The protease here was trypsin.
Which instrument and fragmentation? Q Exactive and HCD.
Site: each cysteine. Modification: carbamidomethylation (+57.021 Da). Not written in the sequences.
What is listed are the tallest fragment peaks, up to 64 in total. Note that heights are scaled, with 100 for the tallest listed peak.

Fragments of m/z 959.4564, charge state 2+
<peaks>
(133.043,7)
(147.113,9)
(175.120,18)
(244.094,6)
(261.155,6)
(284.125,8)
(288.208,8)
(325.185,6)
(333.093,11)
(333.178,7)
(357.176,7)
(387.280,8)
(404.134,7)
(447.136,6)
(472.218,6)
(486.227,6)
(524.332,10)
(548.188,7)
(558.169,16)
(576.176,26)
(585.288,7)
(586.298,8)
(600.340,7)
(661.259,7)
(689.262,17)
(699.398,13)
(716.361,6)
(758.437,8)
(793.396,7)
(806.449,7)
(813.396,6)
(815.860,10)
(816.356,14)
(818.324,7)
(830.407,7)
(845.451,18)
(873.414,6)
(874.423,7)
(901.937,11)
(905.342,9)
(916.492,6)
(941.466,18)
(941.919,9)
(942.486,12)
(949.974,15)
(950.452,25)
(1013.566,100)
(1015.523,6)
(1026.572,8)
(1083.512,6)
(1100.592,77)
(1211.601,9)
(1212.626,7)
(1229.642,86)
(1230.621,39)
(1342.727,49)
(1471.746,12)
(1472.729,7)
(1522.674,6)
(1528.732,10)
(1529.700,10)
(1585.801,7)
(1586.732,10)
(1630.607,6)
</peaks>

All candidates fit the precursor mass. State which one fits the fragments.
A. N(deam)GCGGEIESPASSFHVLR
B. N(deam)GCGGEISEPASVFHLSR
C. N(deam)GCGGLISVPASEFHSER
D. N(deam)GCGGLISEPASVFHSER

A. Matched b and y ions by option: 20 for A, 16 for B, 7 for C and 7 for D.

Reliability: near certain
Peak identities:
- y1, 175.120
- y2, 288.208
- y3, 387.280
- y4, 524.332
- y6, 758.437
- y7, 845.451
- y8, 916.492
- y9, 1013.566
- y10, 1100.592
- y11, 1229.642
- y12, 1342.727
- y13, 1471.746
- y15, 1585.801
- y15 2+, 793.396
- y16 2+, 873.414
- y17 2+, 901.937
- b3, 333.093
- b5, 447.136
- b6, 576.176
- b7, 689.262
- b9, 905.342
- b16 2+, 815.860
- y11-H2O, 1211.601
- y11-NH3, 1212.626
- b6-H2O, 558.169
- parent-H2O 2+, 950.452
- GGE internal, 244.094
- imm. C(cam), 133.043
- b16 2+ iso1, 816.356